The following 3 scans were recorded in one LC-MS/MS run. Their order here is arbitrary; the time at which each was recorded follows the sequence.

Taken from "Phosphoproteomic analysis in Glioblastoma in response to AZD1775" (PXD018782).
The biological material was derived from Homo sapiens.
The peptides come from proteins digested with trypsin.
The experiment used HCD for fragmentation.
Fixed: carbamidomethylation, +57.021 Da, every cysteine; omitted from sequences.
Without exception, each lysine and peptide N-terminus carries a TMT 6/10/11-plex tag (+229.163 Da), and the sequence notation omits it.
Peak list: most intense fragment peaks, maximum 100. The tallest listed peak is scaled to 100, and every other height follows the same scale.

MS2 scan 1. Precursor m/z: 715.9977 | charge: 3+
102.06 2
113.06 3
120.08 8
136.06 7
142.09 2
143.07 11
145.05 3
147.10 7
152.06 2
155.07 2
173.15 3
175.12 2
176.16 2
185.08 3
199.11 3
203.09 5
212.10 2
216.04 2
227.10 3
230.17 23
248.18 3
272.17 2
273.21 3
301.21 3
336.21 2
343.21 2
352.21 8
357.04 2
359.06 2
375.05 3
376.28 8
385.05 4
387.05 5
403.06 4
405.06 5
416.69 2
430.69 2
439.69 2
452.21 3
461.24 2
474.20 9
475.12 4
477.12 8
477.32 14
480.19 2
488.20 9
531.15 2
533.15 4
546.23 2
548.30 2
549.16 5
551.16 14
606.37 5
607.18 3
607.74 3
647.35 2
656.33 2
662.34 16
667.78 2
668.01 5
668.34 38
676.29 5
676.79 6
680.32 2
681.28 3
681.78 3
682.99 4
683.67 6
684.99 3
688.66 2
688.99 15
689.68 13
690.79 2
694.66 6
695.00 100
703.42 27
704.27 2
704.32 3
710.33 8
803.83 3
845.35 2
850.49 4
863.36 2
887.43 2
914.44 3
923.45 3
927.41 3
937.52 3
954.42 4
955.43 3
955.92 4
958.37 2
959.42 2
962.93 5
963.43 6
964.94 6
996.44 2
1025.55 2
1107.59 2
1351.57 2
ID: ACY[Phospho]RDM[Oxidation]SSFPETK - 99%
Peak identities:
* 376.28 = y1
* 477.32 = y2
* 606.37 = y3
* 703.42 = y4
* 352.21 = y4^2+
* 850.49 = y5
* 937.52 = y6
* 301.21 = b1
* 461.24 = b2
* 704.27 = b3
* 430.69 = b4^2+
* 488.20 = b5^2+
* 343.21 = y4-H2O^2+
* 1107.59 = y8-CH4SO
* 958.37 = b5-NH3
* 273.21 = a1
* 694.66 = parent-CH4SO^3+
* 102.06 = immonium E
* 120.08 = immonium F
* 216.04 = immonium Y(ph)
* 230.17 = whole tag
Retention time: 39.7 min

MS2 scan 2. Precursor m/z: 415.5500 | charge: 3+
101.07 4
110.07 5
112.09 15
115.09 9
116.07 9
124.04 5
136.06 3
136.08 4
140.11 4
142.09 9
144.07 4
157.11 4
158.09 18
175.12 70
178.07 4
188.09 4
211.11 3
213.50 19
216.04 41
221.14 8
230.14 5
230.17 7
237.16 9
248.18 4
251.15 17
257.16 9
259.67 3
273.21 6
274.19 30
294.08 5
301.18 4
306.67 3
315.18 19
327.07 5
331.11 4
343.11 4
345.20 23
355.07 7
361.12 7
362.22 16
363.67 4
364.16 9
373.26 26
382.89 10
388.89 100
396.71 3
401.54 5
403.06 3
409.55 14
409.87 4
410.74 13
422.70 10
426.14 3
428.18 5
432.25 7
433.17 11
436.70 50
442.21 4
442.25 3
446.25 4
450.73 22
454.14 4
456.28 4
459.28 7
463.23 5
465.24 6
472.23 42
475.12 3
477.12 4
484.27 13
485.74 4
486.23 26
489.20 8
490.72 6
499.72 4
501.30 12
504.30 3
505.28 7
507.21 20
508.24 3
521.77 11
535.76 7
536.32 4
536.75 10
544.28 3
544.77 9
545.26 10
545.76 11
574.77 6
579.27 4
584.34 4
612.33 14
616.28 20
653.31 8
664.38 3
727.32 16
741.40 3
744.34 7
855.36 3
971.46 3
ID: DRQY[Phospho]VVR - 99%
Peak identities:
* 175.12 = y1
* 274.19 = y2
* 373.26 = y3
* 616.28 = y4
* 744.34 = y5
* 450.73 = y6^2+
* 345.20 = b1
* 501.30 = b2
* 251.15 = b2^2+
* 315.18 = b3^2+
* 436.70 = b4^2+
* 971.46 = b5
* 486.23 = b5^2+
* 535.76 = b6^2+
* 157.11 = y1-H2O
* 158.09 = y1-NH3
* 257.16 = y2-NH3
* 727.32 = y5-NH3
* 364.16 = y5-NH3^2+
* 442.21 = y6-NH3^2+
* 484.27 = b2-NH3
* 612.33 = b3-NH3
* 306.67 = b3-NH3^2+
* 855.36 = b4-NH3
* 428.18 = b4-NH3^2+
* 382.89 = parent-H3PO4^3+
* 409.55 = parent-H2O^3+
* 409.87 = parent-NH3^3+
* 343.11 = int. Y[Phospho]V
* 101.07 = immonium Q
* 112.09 = immonium R-NH3
* 136.08 = immonium Y
* 216.04 = immonium Y(ph)
* 230.17 = whole tag
Retention time: 17.9 min

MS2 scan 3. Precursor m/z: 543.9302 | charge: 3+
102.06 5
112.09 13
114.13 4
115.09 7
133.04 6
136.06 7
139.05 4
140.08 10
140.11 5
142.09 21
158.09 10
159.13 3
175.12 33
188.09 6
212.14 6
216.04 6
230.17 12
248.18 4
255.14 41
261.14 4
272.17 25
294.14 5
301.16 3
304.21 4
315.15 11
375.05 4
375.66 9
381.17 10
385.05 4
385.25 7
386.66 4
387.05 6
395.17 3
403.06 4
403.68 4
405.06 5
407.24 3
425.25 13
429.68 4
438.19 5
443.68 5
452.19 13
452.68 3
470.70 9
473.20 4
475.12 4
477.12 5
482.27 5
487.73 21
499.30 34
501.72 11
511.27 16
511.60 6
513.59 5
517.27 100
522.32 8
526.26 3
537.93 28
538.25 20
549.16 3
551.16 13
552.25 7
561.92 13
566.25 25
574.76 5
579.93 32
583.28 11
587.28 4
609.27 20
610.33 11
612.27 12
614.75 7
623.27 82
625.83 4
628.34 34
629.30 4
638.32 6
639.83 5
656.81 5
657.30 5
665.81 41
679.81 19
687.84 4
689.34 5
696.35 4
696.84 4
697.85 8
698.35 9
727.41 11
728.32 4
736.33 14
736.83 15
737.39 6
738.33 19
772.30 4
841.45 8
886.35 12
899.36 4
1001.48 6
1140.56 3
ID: Y[Phospho]RCNVENLPR - 99%
Peak identities:
* 175.12 = y1
* 272.17 = y2
* 385.25 = y3
* 499.30 = y4
* 628.34 = y5
* 727.41 = y6
* 841.45 = y7
* 1001.48 = y8
* 473.20 = b1
* 629.30 = b2
* 315.15 = b2^2+
* 395.17 = b3^2+
* 452.19 = b4^2+
* 501.72 = b5^2+
* 566.25 = b6^2+
* 623.27 = b7^2+
* 679.81 = b8^2+
* 158.09 = y1-NH3
* 255.14 = y2-NH3
* 482.27 = y4-NH3
* 610.33 = y5-H2O
* 1140.56 = y9-NH3
* 612.27 = b2-NH3
* 772.30 = b3-NH3
* 386.66 = b3-NH3^2+
* 886.35 = b4-NH3
* 443.68 = b4-NH3^2+
* 614.75 = b7-NH3^2+
* 511.27 = parent-H3PO4^3+
* 537.93 = parent-H2O^3+
* 538.25 = parent-NH3^3+
* 102.06 = immonium E
* 112.09 = immonium R-NH3
* 133.04 = immonium C(cam)
* 216.04 = immonium Y(ph)
* 230.17 = whole tag
Retention time: 32.4 min